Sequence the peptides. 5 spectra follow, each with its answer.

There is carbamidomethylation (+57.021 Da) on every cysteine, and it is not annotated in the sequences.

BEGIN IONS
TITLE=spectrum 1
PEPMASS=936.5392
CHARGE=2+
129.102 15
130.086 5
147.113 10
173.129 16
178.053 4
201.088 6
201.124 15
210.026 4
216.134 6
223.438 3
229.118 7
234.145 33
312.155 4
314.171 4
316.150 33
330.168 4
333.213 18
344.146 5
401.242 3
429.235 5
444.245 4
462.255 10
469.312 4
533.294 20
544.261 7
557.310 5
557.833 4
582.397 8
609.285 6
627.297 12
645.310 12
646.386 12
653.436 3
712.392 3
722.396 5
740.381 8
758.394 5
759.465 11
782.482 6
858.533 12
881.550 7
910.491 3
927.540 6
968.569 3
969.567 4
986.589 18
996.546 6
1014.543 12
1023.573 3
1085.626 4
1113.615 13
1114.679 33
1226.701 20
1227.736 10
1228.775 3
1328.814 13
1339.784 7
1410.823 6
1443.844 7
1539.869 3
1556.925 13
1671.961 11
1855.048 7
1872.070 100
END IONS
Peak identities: 147.113: y(1), 234.145: y(2), 333.213: y(3), 462.255: y(4), 533.294: y(5), 759.465: y(7), 858.533: y(8), 986.589: y(9), 1114.679: y(10), 1328.814: y(12), 1443.844: y(13), 1556.925: y(14), 1671.961: y(15), 201.124: b(2), 316.150: b(3), 429.235: b(4), 544.261: b(5), 645.310: b(6), 758.394: b(7), 1014.543: b(9), 1113.615: b(10), 557.310: b(10) 2+, 1226.701: b(11), 1339.784: b(12), 1410.823: b(13), 1539.869: b(14), 129.102: y(1)-H2O, 130.086: y(1)-NH3, 216.134: y(2)-H2O, 444.245: y(4)-H2O, 968.569: y(9)-H2O, 969.567: y(9)-NH3, 627.297: b(6)-H2O, 740.381: b(7)-H2O, 996.546: b(9)-H2O, 173.129: a(2), 401.242: a(4), 1085.626: a(10), 927.540: parent-H2O 2+, 1872.070: parent, 201.088: int. AE, 229.118: int. LD, 312.155: int. LDT-H2O, 314.171: int. IAE, 330.168: int. LDT, 344.146: int. DLD, 469.312: int. IKQV
First choice: SLDLDTIKQVIIAEVSK
Reliability: almost certain, 99%
Elemental formula: C83H146N20O28
Protein: Eukaryotic translation initiation factor 3 subunit A (RPG1, P38249)

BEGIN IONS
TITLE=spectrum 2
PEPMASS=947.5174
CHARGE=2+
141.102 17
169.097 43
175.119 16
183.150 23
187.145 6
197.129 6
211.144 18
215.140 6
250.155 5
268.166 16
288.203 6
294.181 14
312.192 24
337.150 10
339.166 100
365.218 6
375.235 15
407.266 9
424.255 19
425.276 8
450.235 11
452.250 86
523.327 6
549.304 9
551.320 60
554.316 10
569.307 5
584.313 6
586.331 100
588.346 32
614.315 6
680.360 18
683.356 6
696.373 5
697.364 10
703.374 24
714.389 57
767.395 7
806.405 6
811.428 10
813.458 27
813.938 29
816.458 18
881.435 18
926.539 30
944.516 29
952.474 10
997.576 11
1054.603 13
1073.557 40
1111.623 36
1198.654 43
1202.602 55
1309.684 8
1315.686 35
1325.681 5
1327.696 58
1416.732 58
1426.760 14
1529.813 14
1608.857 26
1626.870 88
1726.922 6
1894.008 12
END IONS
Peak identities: 175.119: y(1), 288.203: y(2), 375.235: y(3), 588.346: y(5), 703.374: y(6), 816.458: y(7), 944.516: y(8), 1073.557: y(9), 1202.602: y(10), 1315.686: y(11), 1416.732: y(12), 1529.813: y(13), 1626.870: y(14), 813.938: y(14) 2+, 169.097: b(2), 268.166: b(3), 365.218: b(4), 1608.857: y(14)-H2O, 250.155: b(3)-H2O, 141.102: a(2), 294.181: int. PVP, 312.192: int. PLT, 407.266: int. PVPL, 425.276: int. PLTL, 554.316: int. PLTLE
First choice: APVPLTLEEQIDNVSLR
Reliability: almost certain, 99%
Elemental formula: C83H140N22O28
Protein: HSP70 co-chaperone SNL1 (SNL1, P40548)

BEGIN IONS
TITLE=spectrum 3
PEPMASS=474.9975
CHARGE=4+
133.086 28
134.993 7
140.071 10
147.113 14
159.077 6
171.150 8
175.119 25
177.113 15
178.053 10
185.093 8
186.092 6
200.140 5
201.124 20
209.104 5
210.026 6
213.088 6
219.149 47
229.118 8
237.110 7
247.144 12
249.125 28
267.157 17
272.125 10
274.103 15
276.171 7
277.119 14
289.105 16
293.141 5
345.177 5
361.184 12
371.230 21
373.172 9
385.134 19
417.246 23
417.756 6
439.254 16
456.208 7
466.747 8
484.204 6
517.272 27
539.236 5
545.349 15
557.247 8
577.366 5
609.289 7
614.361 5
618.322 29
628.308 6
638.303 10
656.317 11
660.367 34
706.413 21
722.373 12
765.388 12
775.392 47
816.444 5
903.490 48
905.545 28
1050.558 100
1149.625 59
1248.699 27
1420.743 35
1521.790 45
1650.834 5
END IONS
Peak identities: 175.119: y(1), 417.246: y(3), 660.367: y(5), 775.392: y(6), 903.490: y(7), 1050.558: y(8), 1149.625: y(9), 1248.699: y(10), 1420.743: y(12), 1521.790: y(13), 1650.834: y(14), 247.144: b(2), 517.272: y(8)-NH3 2+, 219.149: a(2), 159.077: int. TG, 249.125: int. FE-CO, 272.125: int. GDV, 274.103: int. TGD, 276.171: int. FK, 277.119: int. FE, 371.230: int. KLE, 373.172: int. TGDV
First choice: VFETGDVVFKDDKLER
Reliability: almost certain, 99%
Elemental formula: C85H133N21O28
Protein: Phenylalanine--tRNA ligase beta subunit (FRS1, P15624)

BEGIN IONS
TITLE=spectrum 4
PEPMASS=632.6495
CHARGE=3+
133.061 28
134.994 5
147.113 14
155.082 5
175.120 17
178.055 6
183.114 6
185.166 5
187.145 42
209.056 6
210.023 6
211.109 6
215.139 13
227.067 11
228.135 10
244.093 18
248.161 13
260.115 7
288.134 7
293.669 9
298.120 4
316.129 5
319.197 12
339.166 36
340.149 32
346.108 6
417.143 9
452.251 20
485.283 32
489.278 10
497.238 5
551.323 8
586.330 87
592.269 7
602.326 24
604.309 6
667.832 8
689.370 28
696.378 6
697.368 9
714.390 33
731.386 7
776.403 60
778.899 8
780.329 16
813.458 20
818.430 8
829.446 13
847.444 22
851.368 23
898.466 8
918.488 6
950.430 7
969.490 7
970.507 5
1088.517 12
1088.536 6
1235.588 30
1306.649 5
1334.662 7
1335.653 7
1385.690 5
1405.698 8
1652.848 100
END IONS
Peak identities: 147.113: y(1), 248.161: y(2), 319.197: y(3), 1385.690: y(11), 1652.848: y(14), 244.093: b(2), 227.067: b(2)-NH3
First choice: DQPGLCERFEVFVATK
Reliability: highly likely, 90%
Elemental formula: C84H130N22O26S
Protein: Lysine--tRNA ligase, cytoplasmic (KRS1, P15180)

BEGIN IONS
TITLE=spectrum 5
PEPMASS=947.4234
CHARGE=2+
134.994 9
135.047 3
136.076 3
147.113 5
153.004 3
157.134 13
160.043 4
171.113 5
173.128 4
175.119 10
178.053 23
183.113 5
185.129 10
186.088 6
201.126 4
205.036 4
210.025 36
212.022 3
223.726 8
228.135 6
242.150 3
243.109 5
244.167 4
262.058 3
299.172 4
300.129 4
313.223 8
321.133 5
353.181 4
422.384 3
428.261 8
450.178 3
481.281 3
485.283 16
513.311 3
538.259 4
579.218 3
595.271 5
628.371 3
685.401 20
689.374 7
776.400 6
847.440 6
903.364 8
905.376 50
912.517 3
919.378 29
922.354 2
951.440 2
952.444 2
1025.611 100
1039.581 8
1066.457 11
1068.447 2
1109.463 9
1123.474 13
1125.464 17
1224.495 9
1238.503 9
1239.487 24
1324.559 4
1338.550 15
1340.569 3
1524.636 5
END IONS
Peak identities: 175.119: y(1), 579.218: y(4), 905.376: y(7), 1109.463: y(9), 1224.495: y(10), 201.126: b(2), 183.113: b(2)-H2O, 173.128: a(2), 244.167: a(3)
First choice: SIANGQVDGFPTQDECR
Reliability: highly likely, 90%
Elemental formula: C77H120N24O30S
Protein: Elongation factor 3B (HEF3, P53978)

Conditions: The study covers Chlamydomonas reinhardtii and Saccharomyces cerevisiae. enzyme=trypsin. The experiment used Q Exactive HF as its mass spectrometer. Where isotope peaks gave a fragment's charge, it was converted to its singly charged m/z.